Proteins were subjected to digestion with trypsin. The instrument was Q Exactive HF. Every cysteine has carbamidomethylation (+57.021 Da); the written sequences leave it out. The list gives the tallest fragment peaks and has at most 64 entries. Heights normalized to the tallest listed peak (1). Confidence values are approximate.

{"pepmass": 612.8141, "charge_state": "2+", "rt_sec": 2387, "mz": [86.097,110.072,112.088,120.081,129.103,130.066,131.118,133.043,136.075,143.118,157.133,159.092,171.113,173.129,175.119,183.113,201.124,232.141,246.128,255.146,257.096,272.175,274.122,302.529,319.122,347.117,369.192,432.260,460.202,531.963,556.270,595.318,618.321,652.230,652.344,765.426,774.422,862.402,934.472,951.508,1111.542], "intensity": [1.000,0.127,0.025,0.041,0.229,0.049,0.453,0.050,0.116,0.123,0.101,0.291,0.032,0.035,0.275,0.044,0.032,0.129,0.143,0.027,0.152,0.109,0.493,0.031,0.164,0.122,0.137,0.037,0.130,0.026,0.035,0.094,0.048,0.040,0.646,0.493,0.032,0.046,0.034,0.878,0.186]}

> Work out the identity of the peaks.
86.097: L/I immonium, 112.088: R-17 immonium, 133.043: C(cam) immonium, 136.075: Y immonium, 143.118: int LG-28, 159.092: W immonium, 171.113: int LG, 175.119: y1, 246.128: a2, 274.122: b2, 319.122: int CW-28, 347.117: int CW, 432.260: y3, 460.202: b3, 556.270: y8^2+, 595.318: y4, 652.344: y5, 765.426: y6, 934.472: y7-17, 951.508: y7, 1111.542: y8

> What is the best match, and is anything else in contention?
ICWLGYKER (very strong, 99%)